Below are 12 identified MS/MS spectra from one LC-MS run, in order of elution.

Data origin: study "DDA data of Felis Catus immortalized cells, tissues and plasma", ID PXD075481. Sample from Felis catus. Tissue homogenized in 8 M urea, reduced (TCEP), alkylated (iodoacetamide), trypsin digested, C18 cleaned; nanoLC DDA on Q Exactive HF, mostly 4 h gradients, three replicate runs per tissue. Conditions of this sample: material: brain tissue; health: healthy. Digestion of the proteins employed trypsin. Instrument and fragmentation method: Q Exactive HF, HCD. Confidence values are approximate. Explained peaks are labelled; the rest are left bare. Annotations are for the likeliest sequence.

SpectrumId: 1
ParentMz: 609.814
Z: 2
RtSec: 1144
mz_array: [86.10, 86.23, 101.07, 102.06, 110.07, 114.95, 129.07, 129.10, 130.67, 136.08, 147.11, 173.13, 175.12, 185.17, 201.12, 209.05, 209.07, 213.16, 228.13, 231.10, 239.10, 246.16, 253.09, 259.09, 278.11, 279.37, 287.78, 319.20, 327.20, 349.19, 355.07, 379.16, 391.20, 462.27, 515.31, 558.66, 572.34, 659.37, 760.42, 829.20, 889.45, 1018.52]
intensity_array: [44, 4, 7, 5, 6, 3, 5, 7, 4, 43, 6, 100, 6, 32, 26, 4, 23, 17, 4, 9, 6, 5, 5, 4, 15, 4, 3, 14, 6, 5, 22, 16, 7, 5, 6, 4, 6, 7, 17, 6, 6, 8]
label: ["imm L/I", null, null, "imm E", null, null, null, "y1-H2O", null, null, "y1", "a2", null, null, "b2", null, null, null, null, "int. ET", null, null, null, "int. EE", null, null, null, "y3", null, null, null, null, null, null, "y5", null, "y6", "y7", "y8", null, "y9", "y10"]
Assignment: SLEETSGPVTAK - 0.99
Formula: C51H87N13O21 | Protein: Microtubule-associated protein (MAP2, A0ABI7YUH5) | Neutral mass: 1217.613 Da

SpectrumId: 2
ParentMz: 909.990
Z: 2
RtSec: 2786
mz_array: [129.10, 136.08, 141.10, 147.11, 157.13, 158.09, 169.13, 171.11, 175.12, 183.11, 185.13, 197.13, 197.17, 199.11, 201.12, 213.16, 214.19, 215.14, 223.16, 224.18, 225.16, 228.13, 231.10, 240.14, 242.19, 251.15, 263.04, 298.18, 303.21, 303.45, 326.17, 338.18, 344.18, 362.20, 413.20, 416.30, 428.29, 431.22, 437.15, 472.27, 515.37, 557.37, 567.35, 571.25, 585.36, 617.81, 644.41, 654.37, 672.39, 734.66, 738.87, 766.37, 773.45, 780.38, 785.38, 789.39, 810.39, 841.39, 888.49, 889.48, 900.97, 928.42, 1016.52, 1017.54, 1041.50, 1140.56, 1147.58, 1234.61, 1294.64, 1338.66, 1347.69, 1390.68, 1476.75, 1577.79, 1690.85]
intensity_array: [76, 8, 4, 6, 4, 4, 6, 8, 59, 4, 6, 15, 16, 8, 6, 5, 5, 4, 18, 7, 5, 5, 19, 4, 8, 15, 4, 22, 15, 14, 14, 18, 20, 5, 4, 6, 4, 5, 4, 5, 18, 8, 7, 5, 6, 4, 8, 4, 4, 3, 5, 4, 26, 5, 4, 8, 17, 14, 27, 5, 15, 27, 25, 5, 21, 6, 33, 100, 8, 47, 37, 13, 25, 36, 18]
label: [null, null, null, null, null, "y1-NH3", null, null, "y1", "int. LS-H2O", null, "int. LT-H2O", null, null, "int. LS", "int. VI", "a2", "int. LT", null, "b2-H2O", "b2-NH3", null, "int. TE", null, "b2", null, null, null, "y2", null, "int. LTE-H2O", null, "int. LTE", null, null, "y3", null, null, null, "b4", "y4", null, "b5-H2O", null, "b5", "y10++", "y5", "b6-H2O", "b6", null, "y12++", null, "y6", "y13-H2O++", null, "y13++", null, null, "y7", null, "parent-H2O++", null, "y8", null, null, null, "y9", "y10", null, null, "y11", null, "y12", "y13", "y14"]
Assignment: KLTELSMQDEEVIKR - 0.99
Formula: C77H135N21O27S | Protein: Mitochondrial import inner membrane translocase subunit (TIMM10, A0ABI7ZAG0) | Neutral mass: 1817.965 Da

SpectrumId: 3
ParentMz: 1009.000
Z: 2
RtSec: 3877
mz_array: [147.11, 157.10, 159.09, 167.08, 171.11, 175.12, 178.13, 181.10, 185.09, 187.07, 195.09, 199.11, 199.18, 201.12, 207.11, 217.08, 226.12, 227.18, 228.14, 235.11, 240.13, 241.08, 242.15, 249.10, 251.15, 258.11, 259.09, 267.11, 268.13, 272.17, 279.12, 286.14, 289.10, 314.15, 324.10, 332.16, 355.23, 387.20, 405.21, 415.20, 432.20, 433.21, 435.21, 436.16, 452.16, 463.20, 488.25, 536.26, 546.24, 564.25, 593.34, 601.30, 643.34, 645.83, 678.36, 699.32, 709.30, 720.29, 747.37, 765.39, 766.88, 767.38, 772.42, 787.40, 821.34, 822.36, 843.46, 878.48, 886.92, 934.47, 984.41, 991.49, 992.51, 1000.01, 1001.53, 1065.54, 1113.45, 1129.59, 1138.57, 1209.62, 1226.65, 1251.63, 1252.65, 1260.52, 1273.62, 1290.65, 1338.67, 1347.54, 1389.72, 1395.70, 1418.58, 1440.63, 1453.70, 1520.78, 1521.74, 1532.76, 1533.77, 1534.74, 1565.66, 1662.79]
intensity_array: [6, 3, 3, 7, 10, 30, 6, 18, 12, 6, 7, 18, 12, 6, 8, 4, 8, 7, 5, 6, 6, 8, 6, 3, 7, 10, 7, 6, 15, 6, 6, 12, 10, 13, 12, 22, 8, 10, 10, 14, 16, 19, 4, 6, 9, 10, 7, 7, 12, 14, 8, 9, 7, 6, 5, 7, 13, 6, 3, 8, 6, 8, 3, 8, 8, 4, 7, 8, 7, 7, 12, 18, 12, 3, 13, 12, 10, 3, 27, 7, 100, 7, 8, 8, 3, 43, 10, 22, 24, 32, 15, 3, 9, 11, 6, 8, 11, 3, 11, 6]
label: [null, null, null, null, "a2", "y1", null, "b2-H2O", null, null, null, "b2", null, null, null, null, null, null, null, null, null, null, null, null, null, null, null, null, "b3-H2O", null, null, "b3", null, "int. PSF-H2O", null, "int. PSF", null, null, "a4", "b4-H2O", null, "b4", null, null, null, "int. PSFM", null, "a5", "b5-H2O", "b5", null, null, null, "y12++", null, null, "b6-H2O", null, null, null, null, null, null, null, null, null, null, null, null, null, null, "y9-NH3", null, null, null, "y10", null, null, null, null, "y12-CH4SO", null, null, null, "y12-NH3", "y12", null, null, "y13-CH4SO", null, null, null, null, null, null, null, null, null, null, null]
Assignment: TPSFMYPQGTASSQM(ox)VLR - 0.90
Formula: C87H137N23O28S2 | Protein: Neurofascin (NFASC, A0ABI7YDU5) | Neutral mass: 2015.985 Da

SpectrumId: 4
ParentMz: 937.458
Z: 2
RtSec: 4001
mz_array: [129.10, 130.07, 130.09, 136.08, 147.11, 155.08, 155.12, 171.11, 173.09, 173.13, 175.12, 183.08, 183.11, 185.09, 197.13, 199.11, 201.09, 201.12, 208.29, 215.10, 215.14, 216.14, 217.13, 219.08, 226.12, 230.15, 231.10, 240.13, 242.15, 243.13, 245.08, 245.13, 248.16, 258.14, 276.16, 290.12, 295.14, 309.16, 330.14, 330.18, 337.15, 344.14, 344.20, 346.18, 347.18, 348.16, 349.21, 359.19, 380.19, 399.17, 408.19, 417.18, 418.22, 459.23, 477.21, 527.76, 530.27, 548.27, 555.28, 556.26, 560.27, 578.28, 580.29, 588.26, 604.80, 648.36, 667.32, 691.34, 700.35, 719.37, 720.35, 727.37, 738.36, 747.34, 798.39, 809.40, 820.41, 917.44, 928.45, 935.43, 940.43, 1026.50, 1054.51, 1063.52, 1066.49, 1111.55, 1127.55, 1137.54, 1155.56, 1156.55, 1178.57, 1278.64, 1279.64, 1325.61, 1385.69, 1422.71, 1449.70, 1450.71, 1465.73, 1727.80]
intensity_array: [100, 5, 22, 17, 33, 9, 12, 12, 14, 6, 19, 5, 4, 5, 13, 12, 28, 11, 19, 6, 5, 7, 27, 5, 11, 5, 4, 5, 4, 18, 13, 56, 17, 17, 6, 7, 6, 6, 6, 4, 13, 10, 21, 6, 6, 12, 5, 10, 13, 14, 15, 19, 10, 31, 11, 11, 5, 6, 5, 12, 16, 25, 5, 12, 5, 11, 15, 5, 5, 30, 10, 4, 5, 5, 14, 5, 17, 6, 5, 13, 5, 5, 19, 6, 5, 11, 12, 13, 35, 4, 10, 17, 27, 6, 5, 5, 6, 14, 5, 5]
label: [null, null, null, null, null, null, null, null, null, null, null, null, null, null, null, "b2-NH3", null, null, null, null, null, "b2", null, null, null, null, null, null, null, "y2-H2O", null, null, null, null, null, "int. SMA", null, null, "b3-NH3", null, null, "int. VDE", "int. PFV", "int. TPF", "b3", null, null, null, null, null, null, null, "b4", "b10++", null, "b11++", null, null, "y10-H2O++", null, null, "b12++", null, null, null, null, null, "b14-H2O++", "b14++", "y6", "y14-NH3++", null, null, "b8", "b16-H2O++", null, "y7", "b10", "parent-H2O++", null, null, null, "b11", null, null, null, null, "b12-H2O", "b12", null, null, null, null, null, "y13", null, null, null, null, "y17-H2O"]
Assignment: KSMAASGNLGHTPFVDEL - 0.99
Formula: C81H128N22O27S | Protein: Ubiquinol-cytochrome c reductase core protein 2 (UQCRC2, A0ABI7YQ76) | Neutral mass: 1872.901 Da

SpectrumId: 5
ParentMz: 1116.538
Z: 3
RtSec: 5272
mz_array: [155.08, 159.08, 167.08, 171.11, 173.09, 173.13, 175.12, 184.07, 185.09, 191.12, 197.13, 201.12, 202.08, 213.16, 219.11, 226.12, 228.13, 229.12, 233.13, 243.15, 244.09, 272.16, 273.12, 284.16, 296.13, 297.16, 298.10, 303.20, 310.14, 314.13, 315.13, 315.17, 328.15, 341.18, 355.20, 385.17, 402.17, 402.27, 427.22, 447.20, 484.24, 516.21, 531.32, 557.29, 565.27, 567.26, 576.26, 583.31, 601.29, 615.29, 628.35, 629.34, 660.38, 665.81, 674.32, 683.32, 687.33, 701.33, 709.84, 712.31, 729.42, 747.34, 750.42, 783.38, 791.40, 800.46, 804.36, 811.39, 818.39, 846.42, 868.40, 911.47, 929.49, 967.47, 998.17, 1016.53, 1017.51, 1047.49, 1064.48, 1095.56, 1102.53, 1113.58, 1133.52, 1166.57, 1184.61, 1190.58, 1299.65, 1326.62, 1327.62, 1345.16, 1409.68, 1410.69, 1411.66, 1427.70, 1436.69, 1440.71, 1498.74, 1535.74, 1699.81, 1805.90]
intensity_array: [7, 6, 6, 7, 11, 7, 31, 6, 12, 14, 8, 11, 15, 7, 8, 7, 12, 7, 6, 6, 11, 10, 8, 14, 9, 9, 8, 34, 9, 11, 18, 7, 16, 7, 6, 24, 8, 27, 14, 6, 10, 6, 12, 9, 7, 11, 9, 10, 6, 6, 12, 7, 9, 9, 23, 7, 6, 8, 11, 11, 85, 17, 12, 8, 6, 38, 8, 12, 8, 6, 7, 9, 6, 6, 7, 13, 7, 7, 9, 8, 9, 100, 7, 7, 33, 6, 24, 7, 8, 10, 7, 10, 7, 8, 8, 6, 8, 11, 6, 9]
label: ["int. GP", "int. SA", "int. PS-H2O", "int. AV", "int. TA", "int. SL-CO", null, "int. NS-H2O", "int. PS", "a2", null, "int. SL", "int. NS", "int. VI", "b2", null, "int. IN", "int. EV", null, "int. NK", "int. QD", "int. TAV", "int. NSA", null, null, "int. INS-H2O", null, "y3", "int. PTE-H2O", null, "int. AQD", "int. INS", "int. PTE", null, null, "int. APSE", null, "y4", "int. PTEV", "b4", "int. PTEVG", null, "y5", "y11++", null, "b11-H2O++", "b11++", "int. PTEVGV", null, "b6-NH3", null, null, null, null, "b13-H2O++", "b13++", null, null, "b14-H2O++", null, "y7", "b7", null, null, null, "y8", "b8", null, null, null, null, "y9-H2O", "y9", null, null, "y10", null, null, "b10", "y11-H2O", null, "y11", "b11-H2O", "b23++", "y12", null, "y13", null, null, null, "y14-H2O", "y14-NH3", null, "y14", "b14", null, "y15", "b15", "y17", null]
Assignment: AFNNKGDGPYSLTAVINSAQDAPSEAPTEVGVK - 0.99
Formula: C145H227N39O52 | Protein: Contactin-1 (CNTN1, A0ABI7YJX7) | Neutral mass: 3346.592 Da

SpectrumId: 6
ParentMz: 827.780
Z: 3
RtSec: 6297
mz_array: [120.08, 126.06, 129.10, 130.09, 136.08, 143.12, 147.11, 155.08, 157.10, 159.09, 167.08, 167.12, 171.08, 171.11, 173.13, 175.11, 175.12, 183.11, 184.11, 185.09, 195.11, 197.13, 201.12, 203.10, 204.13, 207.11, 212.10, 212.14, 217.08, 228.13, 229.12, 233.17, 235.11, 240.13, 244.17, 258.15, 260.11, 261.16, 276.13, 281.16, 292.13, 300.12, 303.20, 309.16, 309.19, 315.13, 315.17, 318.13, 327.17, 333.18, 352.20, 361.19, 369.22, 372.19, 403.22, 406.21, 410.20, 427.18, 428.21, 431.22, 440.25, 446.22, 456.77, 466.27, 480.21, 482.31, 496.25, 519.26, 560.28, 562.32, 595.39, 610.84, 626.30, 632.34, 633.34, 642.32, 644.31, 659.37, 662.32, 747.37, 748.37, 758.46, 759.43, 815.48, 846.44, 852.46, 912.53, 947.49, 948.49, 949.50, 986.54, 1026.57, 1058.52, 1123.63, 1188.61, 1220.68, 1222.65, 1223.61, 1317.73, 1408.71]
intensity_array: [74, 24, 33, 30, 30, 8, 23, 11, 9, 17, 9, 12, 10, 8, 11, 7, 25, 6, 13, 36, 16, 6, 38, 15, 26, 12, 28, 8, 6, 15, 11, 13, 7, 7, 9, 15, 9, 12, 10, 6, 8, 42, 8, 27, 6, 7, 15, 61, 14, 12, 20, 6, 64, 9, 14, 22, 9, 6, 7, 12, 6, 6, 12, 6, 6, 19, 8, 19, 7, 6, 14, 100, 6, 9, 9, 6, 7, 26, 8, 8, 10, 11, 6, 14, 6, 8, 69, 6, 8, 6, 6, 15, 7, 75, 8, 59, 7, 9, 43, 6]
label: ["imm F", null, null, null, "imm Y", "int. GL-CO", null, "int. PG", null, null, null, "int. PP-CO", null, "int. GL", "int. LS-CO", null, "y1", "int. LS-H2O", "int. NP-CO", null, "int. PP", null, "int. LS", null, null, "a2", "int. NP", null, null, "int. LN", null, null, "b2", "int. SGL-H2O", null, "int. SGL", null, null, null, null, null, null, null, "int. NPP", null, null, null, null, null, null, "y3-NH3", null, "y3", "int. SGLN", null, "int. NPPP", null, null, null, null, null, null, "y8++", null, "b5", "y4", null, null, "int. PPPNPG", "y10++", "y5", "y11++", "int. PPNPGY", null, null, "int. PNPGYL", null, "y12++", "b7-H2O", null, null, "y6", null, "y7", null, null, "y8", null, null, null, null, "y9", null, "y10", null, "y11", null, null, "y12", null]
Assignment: FSTSGLSISGLNPPPNPGYLLPPR - 0.99
Formula: C114H177N29O33 | Protein: IF rod domain-containing protein (INA, A0ABI7W069) | Neutral mass: 2480.318 Da
Probable second peptide in the scan: TTDIFQTVDLWEGK/2 at m/z 826.91, with 147.11 y1, 203.10 b2, 204.13 y2, 318.13 b3, 333.18 y3, 519.26 y4, 632.34 y5, 747.37 y6, 846.44 y7, 947.49 y8

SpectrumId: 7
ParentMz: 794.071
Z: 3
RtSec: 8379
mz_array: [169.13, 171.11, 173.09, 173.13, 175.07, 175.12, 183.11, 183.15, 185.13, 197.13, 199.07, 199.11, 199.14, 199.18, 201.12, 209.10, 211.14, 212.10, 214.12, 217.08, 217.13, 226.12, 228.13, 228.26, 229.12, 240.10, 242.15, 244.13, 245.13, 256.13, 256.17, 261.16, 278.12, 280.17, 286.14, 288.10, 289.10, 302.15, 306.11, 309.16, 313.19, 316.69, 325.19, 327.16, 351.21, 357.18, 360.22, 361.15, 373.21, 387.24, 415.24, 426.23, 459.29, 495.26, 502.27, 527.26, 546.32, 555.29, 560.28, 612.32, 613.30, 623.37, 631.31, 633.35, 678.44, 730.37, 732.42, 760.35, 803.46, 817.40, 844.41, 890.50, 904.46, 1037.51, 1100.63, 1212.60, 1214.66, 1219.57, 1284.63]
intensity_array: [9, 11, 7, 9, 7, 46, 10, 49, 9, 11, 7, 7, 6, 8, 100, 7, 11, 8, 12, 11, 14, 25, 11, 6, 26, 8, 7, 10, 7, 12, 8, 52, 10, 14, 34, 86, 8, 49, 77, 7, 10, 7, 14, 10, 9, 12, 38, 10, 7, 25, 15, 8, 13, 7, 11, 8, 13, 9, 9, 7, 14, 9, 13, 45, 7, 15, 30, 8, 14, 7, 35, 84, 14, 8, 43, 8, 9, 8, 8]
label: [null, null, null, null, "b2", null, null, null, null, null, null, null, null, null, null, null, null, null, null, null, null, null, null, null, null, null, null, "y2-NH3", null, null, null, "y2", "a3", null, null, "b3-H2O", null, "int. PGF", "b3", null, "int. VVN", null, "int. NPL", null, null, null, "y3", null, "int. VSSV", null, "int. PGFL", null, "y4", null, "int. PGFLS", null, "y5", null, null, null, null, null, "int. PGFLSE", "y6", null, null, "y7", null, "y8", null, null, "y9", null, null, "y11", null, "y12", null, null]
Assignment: SSMMPGFLSEVNPLSAVSSVVNK - 0.99
Formula: C103H170N26O34S2 | Protein: Piccolo presynaptic cytomatrix protein (PCLO, A0ABI7YPI8) | Neutral mass: 2379.191 Da

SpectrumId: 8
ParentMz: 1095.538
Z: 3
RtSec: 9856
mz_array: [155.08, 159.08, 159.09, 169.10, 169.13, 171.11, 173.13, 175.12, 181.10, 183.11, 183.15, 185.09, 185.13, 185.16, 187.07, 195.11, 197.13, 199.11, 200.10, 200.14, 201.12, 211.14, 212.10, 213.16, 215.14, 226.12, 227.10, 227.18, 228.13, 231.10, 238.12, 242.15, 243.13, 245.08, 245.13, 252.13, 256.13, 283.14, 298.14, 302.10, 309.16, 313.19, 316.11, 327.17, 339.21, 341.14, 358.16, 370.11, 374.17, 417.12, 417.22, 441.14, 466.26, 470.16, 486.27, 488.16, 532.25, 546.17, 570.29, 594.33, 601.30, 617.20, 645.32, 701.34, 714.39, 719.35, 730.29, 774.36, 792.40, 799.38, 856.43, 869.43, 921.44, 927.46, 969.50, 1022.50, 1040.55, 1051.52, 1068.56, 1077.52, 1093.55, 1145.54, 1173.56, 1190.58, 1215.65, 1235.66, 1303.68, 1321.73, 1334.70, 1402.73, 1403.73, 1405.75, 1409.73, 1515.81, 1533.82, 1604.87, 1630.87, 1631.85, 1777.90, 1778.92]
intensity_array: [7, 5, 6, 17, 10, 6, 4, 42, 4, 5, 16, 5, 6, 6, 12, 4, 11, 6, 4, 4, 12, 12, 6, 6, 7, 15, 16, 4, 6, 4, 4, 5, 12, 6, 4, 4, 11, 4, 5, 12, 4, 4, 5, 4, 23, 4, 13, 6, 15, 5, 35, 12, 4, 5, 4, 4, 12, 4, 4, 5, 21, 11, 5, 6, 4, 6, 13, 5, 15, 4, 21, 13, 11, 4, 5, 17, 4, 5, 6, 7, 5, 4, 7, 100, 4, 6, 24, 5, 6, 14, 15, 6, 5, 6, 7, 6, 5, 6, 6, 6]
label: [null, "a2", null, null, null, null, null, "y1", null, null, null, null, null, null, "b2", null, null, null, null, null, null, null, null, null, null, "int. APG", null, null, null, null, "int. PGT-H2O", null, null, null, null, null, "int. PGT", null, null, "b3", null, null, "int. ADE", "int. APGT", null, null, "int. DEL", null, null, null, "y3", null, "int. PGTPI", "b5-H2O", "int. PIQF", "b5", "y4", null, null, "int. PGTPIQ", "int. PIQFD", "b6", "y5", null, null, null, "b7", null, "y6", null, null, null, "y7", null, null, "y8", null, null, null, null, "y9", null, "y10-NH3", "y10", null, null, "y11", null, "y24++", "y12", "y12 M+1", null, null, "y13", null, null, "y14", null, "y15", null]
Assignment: ADDADELIAPGTPIQFDIVLPATEFLDQNR - 0.98
Formula: C146H226N36O50 | Protein: Adaptor protein, phosphotyrosine interacting with PH domain and leucine zipper 2 (APPL2, A0ABI7ZSX2) | Neutral mass: 3283.592 Da

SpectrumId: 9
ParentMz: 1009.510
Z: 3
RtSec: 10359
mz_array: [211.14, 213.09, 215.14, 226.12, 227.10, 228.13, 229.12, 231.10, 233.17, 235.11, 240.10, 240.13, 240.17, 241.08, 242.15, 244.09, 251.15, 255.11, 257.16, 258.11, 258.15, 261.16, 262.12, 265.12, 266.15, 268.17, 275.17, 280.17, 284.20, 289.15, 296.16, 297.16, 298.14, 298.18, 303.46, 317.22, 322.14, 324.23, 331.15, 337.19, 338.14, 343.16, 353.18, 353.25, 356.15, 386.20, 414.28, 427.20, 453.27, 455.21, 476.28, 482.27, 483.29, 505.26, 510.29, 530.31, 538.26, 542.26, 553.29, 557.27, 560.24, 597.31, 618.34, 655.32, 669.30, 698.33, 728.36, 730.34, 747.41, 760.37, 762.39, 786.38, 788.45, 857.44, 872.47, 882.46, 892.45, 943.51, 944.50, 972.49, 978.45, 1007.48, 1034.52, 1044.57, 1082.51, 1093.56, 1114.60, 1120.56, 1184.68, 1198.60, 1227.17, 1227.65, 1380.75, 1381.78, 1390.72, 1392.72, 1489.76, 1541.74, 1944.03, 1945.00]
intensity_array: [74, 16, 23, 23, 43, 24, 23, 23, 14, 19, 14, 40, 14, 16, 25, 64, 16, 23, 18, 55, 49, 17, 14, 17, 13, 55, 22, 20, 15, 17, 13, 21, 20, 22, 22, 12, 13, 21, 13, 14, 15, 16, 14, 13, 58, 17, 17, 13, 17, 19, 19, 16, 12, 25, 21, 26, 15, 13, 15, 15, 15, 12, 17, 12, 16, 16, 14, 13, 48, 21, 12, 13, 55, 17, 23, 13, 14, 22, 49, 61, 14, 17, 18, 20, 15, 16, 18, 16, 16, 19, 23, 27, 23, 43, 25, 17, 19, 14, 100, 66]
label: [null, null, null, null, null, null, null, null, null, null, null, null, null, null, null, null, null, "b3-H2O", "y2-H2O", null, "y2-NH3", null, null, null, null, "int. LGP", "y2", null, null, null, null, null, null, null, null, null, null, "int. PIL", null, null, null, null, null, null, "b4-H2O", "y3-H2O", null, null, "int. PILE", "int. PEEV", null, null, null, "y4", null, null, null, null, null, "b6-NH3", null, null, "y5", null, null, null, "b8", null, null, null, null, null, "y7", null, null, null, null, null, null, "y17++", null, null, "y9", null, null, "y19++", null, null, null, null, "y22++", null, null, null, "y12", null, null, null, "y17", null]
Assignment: NASTSLGPILEPEEVVDKLMDGILTEQK - 0.90
Formula: C131H220N32O47S | Protein: Estradiol 17-beta-dehydrogenase 11 (HSD17B11, A0ABI7YRL8) | Neutral mass: 3025.508 Da

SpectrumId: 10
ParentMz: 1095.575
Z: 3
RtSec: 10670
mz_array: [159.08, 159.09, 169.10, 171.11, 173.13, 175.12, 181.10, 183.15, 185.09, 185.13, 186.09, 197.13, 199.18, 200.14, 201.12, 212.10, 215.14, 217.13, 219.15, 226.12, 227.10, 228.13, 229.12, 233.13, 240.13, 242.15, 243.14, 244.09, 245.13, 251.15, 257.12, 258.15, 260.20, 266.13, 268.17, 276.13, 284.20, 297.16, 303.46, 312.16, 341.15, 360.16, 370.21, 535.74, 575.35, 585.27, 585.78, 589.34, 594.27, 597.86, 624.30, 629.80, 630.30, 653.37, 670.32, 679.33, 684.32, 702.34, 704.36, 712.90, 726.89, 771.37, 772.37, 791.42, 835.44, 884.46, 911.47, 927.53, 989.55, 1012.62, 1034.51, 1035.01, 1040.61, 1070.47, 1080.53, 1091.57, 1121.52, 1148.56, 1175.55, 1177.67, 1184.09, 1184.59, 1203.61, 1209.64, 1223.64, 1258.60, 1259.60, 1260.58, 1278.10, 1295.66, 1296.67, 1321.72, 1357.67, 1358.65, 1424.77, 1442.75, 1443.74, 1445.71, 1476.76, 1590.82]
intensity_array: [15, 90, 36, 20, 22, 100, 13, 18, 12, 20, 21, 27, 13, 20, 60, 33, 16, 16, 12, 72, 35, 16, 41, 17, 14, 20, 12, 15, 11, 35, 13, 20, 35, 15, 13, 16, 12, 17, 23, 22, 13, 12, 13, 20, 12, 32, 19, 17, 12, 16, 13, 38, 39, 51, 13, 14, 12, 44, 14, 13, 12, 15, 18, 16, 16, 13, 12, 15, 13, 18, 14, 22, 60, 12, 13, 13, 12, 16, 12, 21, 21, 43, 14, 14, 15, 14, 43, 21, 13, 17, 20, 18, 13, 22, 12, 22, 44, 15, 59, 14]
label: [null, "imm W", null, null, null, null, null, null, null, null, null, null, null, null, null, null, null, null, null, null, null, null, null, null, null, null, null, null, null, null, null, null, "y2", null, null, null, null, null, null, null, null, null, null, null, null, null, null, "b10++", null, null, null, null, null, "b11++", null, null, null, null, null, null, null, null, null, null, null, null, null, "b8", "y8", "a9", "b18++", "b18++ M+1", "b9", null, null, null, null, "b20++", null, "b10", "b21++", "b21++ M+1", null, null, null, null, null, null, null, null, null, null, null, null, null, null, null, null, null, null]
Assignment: KRLEEASLLHQFQADADDIDAWMLDILK - 0.90
Formula: C146H230N38O46S | Protein: Spectrin beta chain (SPTBN1, A0ABI7VQT8) | Neutral mass: 3283.703 Da

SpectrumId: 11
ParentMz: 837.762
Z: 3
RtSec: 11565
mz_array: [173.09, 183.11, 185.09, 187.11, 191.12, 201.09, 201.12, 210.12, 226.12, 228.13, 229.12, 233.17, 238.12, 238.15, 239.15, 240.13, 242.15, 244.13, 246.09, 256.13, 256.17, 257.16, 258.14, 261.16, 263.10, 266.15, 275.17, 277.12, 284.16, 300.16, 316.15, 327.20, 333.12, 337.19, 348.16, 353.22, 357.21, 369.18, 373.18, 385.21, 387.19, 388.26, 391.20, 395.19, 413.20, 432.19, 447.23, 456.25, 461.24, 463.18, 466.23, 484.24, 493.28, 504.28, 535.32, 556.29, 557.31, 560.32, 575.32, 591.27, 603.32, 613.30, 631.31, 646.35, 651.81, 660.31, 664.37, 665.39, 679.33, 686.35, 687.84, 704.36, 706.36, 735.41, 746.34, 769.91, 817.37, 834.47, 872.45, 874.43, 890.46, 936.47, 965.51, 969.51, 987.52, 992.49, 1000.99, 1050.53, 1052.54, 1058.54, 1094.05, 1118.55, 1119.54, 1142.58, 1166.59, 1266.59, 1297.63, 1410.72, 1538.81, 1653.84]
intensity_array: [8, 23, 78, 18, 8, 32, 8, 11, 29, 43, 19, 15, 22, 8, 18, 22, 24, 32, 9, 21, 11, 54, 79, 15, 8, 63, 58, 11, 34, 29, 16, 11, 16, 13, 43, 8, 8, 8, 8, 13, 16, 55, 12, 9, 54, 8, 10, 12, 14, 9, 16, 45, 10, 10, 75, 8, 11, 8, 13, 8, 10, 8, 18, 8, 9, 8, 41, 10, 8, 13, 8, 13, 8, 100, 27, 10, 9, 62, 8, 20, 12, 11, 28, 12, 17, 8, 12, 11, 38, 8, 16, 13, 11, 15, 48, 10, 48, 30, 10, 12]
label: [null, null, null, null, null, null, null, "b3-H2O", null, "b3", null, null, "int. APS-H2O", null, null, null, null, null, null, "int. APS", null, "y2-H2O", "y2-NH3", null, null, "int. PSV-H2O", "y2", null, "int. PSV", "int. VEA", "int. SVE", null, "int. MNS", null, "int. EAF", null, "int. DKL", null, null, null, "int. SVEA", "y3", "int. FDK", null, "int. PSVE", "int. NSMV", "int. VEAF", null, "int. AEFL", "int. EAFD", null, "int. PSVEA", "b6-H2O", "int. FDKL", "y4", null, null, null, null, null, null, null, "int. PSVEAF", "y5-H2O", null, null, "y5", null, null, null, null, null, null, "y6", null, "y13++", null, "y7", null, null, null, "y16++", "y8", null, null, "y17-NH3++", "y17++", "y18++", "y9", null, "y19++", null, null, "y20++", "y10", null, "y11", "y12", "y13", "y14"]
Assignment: GVAPSVEAFDKLMNSMVAEFLQK - 0.99
Formula: C112H179N27O34S2 | Protein: Adenylyl cyclase-associated protein (CAP2, A0ABI7YY55) | Neutral mass: 2510.264 Da

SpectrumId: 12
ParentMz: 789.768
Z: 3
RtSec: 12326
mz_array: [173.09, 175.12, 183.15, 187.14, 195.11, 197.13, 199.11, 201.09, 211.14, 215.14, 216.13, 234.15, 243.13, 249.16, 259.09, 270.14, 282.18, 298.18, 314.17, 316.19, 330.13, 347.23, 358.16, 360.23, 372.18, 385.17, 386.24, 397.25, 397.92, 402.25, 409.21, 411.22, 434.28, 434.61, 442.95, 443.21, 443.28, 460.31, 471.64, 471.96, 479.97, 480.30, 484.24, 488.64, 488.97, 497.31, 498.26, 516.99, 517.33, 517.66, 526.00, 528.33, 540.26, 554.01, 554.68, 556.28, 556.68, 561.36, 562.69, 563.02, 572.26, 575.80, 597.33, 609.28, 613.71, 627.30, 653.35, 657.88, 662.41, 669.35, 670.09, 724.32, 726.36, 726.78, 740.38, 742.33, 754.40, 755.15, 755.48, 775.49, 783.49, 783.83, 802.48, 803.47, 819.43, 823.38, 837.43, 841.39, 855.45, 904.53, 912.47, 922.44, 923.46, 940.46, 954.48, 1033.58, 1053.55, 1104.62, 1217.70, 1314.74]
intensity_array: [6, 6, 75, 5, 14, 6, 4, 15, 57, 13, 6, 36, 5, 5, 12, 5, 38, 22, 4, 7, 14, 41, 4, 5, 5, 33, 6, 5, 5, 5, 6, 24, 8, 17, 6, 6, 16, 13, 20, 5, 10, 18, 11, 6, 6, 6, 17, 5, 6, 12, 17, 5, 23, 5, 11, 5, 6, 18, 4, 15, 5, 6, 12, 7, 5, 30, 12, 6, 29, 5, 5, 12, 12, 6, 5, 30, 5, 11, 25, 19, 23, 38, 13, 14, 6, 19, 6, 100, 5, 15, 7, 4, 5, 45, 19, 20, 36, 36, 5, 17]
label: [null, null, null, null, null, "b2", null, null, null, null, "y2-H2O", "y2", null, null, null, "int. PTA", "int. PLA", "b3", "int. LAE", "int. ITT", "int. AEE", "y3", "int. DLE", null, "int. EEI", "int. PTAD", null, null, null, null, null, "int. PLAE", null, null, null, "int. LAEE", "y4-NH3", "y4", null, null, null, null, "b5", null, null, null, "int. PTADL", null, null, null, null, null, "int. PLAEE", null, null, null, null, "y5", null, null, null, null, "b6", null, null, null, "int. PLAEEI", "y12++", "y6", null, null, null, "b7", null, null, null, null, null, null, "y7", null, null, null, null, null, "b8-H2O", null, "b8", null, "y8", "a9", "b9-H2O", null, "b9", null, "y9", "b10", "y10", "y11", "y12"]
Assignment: VPTADLEDVLPLAEEITTILSK - 0.99
Formula: C106H179N23O37 | Protein: Vitamin D-binding protein (GC, A0ABI7XRM3) | Neutral mass: 2366.282 Da